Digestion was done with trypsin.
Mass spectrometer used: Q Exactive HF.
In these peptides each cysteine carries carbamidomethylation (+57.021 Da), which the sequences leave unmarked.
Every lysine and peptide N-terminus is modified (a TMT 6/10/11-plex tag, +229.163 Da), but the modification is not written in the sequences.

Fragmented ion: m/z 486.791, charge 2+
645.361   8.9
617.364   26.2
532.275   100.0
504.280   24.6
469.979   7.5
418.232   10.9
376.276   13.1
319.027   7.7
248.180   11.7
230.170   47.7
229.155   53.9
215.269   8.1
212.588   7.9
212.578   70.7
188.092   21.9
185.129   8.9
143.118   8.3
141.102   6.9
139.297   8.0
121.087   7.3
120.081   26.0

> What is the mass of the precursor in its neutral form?
971.567 Da, i.e. (m/z − 1.00728) × 2.

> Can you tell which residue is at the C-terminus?
L/I (leucine or isoleucine).

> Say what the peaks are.
y2 at 229.155 | b2 at 418.232 | b3 at 532.275 | b4 at 645.361 | a3 at 504.280 | a4 at 617.364 | cleaved tag at 230.170

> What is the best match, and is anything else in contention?
MGNIVPL, fairly confident, 90%

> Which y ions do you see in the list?
y2.

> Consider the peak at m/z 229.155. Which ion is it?
The ion observed at m/z 229.155 is y2. It represents the last 2 residues (PL), charge 1+.